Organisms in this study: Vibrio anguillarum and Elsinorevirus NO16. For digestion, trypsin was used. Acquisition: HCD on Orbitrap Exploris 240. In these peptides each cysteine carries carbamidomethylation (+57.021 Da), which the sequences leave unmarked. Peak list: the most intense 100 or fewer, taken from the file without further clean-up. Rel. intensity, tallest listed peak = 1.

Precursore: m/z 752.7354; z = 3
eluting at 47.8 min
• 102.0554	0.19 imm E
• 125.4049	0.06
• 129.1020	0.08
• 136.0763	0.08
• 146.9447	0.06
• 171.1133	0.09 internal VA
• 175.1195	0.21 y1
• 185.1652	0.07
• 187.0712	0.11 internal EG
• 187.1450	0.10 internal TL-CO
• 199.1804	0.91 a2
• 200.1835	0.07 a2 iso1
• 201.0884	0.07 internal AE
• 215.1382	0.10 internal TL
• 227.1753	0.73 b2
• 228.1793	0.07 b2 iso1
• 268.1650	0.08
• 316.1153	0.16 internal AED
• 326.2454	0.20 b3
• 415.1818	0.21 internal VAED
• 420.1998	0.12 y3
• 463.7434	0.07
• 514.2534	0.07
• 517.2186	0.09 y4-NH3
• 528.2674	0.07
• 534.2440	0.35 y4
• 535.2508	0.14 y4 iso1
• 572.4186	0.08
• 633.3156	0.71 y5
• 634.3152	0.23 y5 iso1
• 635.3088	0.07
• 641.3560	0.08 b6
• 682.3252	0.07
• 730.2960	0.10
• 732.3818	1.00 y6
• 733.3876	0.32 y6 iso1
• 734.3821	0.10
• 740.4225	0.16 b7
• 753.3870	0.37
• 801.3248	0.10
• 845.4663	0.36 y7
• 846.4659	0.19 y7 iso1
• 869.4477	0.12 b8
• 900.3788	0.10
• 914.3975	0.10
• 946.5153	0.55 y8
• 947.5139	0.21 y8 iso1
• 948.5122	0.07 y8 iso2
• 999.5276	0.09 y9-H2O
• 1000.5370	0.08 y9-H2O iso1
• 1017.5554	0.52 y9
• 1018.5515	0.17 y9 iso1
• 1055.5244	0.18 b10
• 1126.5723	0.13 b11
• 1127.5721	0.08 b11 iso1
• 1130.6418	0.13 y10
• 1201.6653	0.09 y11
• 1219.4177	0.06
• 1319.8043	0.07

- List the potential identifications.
  LIVAEDVEGEALATLVVNNMR (prob. 99%)

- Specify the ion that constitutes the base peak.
  The ion y6 accounts for m/z 732.3818: the last 6 residues (VVNNMR), charge 1+.

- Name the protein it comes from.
  Chaperonin GroEL (groL, A0ABD4KMS5, Vibrio anguillarum), residues 248 to 268 (not unique: other genes encoding it, 2).

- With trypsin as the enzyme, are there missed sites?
  None present.

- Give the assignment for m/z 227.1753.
  m/z 227.1753 is assigned as b2, that is, the first 2 residues (LI), charge 1+.